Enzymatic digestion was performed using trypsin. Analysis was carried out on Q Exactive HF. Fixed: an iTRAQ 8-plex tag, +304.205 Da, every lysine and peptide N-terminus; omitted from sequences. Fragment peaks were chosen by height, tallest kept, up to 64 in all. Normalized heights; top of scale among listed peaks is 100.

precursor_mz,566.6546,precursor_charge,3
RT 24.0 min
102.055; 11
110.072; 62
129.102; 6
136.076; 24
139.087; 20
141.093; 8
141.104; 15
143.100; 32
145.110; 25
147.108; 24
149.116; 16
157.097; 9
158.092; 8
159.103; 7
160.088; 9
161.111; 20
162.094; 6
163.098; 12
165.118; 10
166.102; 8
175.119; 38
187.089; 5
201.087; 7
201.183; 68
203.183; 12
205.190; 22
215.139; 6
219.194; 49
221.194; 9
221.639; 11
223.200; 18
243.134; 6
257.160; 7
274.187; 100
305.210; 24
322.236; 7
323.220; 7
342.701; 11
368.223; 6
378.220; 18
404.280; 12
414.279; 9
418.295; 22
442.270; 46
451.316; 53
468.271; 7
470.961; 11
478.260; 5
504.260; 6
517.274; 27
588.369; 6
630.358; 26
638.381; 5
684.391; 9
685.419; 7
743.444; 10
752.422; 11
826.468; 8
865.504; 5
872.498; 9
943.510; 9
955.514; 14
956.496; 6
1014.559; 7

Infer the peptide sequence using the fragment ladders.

A neutral mass of 1696.942 Da follows from the precursor at m/z 566.6546 with charge 3+.

Stepping through the y ions from the C-terminus, beginning from water plus a proton (19.018):
y1 175.119: +156.101 = R
y2 274.187: +99.068 = V
y 517.274: +243.087 = perhaps D + Q, or E + N, or G + W (order unknown)
y 630.358: +113.084 = L/I
y 743.444: +113.086 = L/I
y 872.498: +129.054 = E
y 1014.559: +142.061 = tentatively A + A
Gap from the last y ion to MH+: 683.39 = a stretch of undetermined residues

With a proton (1.007) as the starting point, the b ladder from the N-terminus reads:
b1 442.270: +441.263 = H with the terminal +304.21
b3 684.391: +242.121 = perhaps E + L/I, or N + Q (order unknown)
b5 826.468: +142.077 = tentatively A + A
b6 955.514: +129.046 = E

What the steps support is H[gap 242.121][gap 142.077]ELL[gap 243.087]VR; they leave the rest open. Mass does not tell L from I, so L stands for either.

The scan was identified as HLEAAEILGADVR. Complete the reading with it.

- LE: calculated 242.127, observed 242.121
- AA: calculated 142.074, observed 142.077
- GAD: calculated 243.086, observed 243.087
Whole peptide: calculated 1696.941 Da, measured 1696.942.

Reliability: 99%
Ions assigned: 274.187 [y(2)], 110.072 [imm. H], 442.270 [b(1)], 175.119 [y(1)], 517.274 [y(5)], 630.358 [y(6)], 305.210 [intact tag], 378.220 [b(4)++], 955.514 [b(6)], 221.639 [b(1)++], 102.055 [imm. E], 342.701 [b(3)++], 743.444 [y(7)], 414.279 [a(1)], 943.510 [y(9)], 684.391 [b(3)], 872.498 [y(8)], 826.468 [b(5)], 158.092 [y(1)-NH3], 1014.559 [y(10)], 257.160 [y(2)-NH3], 478.260 [b(6)++]